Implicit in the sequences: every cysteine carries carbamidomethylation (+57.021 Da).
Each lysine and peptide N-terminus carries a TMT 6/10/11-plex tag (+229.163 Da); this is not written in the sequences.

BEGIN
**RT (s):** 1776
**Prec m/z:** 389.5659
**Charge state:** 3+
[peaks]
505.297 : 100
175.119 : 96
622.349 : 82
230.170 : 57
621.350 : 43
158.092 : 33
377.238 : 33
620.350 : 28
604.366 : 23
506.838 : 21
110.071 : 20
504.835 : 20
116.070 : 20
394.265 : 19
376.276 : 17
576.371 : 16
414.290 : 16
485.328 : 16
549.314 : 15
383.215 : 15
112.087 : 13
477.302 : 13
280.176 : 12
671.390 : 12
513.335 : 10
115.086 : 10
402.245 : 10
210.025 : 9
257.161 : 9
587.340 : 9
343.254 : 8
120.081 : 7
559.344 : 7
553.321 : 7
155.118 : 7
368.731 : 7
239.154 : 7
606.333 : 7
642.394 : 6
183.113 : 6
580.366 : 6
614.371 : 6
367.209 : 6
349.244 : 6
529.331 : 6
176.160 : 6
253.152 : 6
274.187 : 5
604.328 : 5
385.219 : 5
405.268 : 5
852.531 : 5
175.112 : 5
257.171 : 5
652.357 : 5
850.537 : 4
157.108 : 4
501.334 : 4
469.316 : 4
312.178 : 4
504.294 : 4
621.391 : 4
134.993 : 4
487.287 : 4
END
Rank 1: LAAEGLAHR
Certainty: confident
Modifications: only the fixed ones
Calculated mass: 1165.6770 Da
Bonds covered: 8 of 8
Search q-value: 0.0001
Protein match: Protein FAM25A (Fam25a, Q8CF02)
Residues: 8-16
Taxon: Mus musculus
Order taken from the database: none
Interpreted peaks:
  110.071 imm(H)
  112.087 imm(R-NH3)
  157.108 y1-H2O+
  158.092 y1-NH3+
  175.119 y1+
  230.170 intact tag
  312.178 y2+
  343.254 b1+
  383.215 y3+
  414.290 b2+
  485.328 b3+
  553.321 y5+
  614.371 b4+
  671.390 b5+

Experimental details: Sample origin: Mus musculus. Sample conditions: strain: C57BL/6N; sex: male and female mixed in TMT set. The enzyme used for digestion was trypsin. Fragmentation: HCD; instrument: Orbitrap Exploris 240.